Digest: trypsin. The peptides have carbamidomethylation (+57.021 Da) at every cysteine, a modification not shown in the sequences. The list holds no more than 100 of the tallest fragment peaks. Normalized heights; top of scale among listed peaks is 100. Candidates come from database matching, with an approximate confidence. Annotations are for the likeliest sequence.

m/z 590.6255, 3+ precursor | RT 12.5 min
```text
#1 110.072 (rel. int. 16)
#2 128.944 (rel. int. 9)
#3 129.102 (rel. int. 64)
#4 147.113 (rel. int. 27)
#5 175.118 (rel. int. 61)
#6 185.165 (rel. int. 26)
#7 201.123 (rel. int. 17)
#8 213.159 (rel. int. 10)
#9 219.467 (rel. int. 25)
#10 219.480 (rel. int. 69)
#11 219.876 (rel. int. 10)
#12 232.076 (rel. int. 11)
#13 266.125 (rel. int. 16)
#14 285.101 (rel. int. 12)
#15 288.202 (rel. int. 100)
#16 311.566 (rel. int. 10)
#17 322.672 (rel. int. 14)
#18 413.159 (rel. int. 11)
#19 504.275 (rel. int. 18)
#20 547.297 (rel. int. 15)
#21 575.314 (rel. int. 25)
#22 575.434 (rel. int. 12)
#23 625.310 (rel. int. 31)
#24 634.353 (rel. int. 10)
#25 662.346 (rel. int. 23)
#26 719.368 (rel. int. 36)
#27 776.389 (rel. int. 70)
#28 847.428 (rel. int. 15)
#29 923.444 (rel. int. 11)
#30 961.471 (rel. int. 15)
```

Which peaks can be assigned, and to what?
y1 (175.12) | y2 (288.20) | y4 (504.28) | y5 (575.31) | y6 (662.35) | y7 (719.37) | y8 (776.39) | y9 (847.43) | y11 (961.47) | b2 (213.16) | b5 (625.31) | b9 (923.44) | y6-H2O++ (322.67) | a2 (185.17) | internal HQ (266.13) | internal M(+15.99)H (285.10) | internal M(+15.99)HQ (413.16) | imm(H) (110.07)

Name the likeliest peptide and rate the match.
{"VLM(+15.99)HQPSGGAGGSATDIR": 0.98}

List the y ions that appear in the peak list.
y1, y2, y4, y5, y6, y7, y8, y9 and y11.

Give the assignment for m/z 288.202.
The signal at m/z 288.202 corresponds to y2, namely the last 2 residues (IR), charge 1+.

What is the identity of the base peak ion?
The identity of the m/z 288.202 peak is y2: the last 2 residues (IR), charge 1+.

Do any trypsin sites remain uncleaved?
Missed sites: 0.